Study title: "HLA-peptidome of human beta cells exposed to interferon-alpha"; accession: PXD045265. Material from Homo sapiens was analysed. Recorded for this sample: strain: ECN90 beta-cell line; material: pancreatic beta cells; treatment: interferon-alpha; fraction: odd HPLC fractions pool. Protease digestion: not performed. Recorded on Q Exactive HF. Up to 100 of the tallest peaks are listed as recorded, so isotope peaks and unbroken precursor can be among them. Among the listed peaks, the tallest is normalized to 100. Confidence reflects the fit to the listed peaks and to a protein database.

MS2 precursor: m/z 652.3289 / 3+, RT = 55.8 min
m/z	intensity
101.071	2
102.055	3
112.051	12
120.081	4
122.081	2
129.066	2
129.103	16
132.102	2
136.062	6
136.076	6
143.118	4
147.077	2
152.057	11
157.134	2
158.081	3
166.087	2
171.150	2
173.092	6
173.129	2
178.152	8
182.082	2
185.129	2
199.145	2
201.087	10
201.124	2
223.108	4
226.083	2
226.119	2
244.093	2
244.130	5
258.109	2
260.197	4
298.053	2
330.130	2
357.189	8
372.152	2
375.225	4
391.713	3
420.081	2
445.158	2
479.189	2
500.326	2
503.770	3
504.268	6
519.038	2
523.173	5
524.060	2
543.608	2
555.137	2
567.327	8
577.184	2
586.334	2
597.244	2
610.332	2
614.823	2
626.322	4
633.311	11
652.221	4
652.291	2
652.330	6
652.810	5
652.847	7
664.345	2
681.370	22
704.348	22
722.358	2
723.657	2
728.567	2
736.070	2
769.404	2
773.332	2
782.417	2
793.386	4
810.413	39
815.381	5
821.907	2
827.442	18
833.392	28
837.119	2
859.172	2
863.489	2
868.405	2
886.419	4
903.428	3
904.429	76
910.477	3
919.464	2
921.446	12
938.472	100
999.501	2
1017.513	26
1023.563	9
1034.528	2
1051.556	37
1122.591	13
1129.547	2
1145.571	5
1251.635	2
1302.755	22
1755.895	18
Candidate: AERPLNEQIAEAEEDKI - 0.99
Modifications: none | Chemical formula: C82H135N23O32 | Precursor mass error: +0.3 ppm | Explained intensity: 68% | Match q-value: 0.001 | Species: Homo sapiens | Precursor neutral mass: 1953.965 Da | Residues the ladder does not order: A1-E2, P4-L5
Assignments:
101.071 → immonium Q
102.055 → immonium E
132.102 → y1
157.134 → internal IA-CO
173.092 → a2
185.129 → internal IA
201.087 → b2
226.083 → internal NE-H2O
244.093 → internal NE
244.130 → internal DK
258.109 → internal EQ
260.197 → y2
330.130 → internal EAE
357.189 → b3
372.152 → internal NEQ
375.225 → y3
445.158 → internal AEED
504.268 → y4
567.327 → b5
626.322 → b11++
633.311 → y5
652.330 → precursor+++
664.345 → b6-NH3
681.370 → b6
704.348 → y6
782.417 → a7
793.386 → b7-NH3
810.413 → b7
815.381 → y7-H2O
833.392 → y7
886.419 → y8-H2O
904.429 → y8
910.477 → a8
921.446 → b8-NH3
938.472 → b8
999.501 → y9-H2O
1017.513 → y9
1023.563 → a9
1034.528 → b9-NH3
1051.556 → b9
1122.591 → b10
1145.571 → y10
1251.635 → b11